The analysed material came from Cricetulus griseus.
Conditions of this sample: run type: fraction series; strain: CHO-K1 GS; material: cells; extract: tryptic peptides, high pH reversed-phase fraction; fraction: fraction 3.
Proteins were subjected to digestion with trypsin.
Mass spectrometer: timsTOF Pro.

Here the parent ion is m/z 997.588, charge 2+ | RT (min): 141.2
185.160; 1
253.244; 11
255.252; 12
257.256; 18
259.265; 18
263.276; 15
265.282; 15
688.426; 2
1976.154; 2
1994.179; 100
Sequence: [TMTpro]-GVNLVLNSLAEEK[TMTpro]
Conf.: 60%
Ions assigned:
ion	m/z
b4	688.426
prec	1994.179